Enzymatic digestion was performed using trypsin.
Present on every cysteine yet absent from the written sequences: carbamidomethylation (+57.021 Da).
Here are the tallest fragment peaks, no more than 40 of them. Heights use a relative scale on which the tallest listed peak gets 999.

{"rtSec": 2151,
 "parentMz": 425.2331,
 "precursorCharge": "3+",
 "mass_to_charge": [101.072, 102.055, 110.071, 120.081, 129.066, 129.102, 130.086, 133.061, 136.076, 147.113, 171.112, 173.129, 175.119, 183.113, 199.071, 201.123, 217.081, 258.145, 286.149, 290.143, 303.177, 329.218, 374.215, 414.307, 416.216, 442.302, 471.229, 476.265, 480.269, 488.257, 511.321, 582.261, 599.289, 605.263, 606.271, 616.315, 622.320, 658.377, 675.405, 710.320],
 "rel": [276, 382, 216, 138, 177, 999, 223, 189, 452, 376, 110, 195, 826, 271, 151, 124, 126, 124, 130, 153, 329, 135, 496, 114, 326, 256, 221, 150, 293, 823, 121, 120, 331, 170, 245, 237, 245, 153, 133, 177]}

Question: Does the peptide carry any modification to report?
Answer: No, nothing to report.

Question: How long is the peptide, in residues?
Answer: 11 residues in total.

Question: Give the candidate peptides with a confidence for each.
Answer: KLSISEQNAQR
Match confidence: 0.99
Other contenders: none

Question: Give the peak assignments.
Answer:
| m/z | ion |
|---|---|
| 101.072 | Q immonium |
| 102.055 | E immonium |
| 175.119 | y1 |
| 286.149 | y2-NH3 |
| 303.177 | y2 |
| 329.218 | b3 |
| 374.215 | y3 |
| 414.307 | a4 |
| 442.302 | b4 |
| 471.229 | y4-NH3 |
| 488.257 | y4 |
| 511.321 | b5-H2O |
| 599.289 | y5-NH3 |
| 616.315 | y5 |
| 658.377 | b6 |

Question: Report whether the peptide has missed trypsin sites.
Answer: After K1; 1 in total.